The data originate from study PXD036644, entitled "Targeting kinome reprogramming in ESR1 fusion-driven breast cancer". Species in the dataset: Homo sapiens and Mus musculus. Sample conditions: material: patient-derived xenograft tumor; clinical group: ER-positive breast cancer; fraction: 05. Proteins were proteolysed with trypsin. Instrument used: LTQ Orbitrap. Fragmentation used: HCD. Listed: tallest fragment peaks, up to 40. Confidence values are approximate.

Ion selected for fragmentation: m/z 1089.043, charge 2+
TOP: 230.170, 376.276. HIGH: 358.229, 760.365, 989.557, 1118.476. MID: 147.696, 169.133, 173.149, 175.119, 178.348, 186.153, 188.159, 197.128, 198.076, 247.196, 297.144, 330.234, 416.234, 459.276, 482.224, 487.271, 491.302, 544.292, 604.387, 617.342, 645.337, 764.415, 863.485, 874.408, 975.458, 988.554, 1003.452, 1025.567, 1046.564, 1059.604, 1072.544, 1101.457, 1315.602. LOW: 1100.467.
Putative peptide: [TMT6plex]-QEGTDNEDPVVC[Carbamidomethyl]LDK[TMT6plex]
Chance of being right: 99%
Modified residues: a TMT 6/10/11-plex tag on the N-terminus, carbamidomethylation on C12 and a TMT 6/10/11-plex tag on K15
Molecular formula: C85[13C]8H151N21[15N]2O34S
Theoretical neutral mass: 2176.0724 Da
Explained intensity: 71%
Cleavages seen: 13 of 14
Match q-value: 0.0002
Source protein: Sickle tail protein homolog (KIAA1217, Q5T5P2)
Residues: 1426-1440
Protein's organism: Homo sapiens
Observed mass: 2176.071 Da
Order taken from the database: P9-V10
Fragment annotation: 230.170 cleaved tag, 376.276 y1, 1118.476 b8, 358.229 b1, 760.365 b5, 330.234 a1, 1059.604 y7, 764.415 y4, 487.271 b2, 491.302 y2, 863.485 y5, 1101.457 b8-NH3, 197.128 internal-PV, 544.292 b3, 459.276 a2, 874.408 b6, 1003.452 b7, 169.133 internal-PV-CO, 645.337 b4, 604.387 y3, 617.342 a4, 975.458 a7, 1100.467 b8-H2O